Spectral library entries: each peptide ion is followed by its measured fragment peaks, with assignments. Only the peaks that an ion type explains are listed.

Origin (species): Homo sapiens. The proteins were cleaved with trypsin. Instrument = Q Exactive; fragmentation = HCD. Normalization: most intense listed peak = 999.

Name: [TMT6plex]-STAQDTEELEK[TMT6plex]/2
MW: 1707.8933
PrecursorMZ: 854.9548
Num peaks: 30
230.17 999 cleaved tag
289.21 73 a1
317.20 279 b1
376.28 655 y1
390.25 45 a2
418.25 290 b2
461.29 144 a3
487.31 54 y2-H2O
489.29 178 b3
505.32 233 y2
589.35 56 a4
617.35 199 b4
618.40 251 y3
729.44 63 y4-H2O
732.37 589 b5
747.44 164 y4
805.42 56 a6
833.42 56 b6
845.95 152 precursor-H2O++
846.44 46 precursor-NH3++
876.49 83 y5
934.46 58 a7
962.46 155 b7
977.53 313 y6
1091.51 303 b8
1092.55 77 y7
1204.60 263 b9
1291.65 73 y9
1333.64 239 b10
1392.71 69 y10
Assignment confidence: 99%

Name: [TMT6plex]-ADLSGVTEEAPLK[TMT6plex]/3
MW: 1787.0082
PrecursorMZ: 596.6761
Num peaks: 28
183.11 66 internal-LS-H2O
201.09 26 internal-EA
201.12 31 internal-LS
203.10 122 internal-TE-CO
213.09 74 internal-TE-H2O
230.17 551 cleaved tag
231.10 203 internal-TE
241.08 90 internal-EE-H2O
259.09 58 internal-EE
293.71 261 y3++
301.21 56 b1
360.14 70 internal-TEE
376.28 932 y1
416.23 312 b2
489.36 407 y2
529.32 168 b3
586.41 999 y3
616.35 251 b4
655.36 79 b5-H2O
657.45 148 y4
673.37 836 b5
744.44 169 a6
772.44 444 b6
786.49 59 y5
855.48 216 b7-H2O
873.49 140 b7
1002.53 129 b8
1131.56 37 b9
Assignment confidence: 99%